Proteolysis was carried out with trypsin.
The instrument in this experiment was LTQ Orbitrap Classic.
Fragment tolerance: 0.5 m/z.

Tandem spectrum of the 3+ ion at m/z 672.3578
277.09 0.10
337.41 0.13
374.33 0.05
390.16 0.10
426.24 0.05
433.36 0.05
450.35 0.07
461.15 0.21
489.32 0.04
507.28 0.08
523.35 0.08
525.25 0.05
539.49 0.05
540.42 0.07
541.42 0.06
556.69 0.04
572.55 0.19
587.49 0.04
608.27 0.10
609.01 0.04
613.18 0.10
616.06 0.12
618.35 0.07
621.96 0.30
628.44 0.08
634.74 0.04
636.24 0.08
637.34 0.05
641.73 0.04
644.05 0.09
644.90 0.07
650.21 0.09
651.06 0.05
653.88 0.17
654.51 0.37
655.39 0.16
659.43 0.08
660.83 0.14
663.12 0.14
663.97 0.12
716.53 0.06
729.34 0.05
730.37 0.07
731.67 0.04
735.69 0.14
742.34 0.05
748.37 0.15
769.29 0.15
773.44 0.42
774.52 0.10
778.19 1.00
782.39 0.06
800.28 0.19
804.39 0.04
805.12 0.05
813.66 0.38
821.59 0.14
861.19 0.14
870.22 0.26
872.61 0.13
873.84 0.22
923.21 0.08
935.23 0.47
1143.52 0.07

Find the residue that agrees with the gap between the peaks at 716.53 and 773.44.
Gap of 56.91 observed, consistent with residue mass 57.02 for glycine (G).

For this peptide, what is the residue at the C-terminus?
Lysine (K).

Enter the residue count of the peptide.
20 residues in total.

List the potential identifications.
LYIAPGNAGTNAVGENVNIK
Reliability: 99%

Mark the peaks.
mz,ion
277.09,b2
374.33,y3
390.16,b3
461.15,b4
540.42,b5-H2O
572.55,b12^2
608.27,y12^2
621.96,b13^2
644.05,y13^2
650.21,b14^2
716.53,y6
773.44,y7
774.52,y7 M+1
778.19,y16^2
782.39,b8-H2O
800.28,b8
813.66,y17^2
821.59,b17^2
870.22,y18^2
872.61,y8
935.23,b19^2
1143.52,b12

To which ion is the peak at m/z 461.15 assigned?
m/z 461.15 corresponds to b4, i.e. the first 4 residues (LYIA), charge 1+.

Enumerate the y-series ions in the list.
y3, y6, y7, y8, y12, y13, y16, y17 and y18.

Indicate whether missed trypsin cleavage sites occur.
No site was missed.

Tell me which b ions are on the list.
b2, b3, b4, b8, b12, b13, b14, b17 and b19.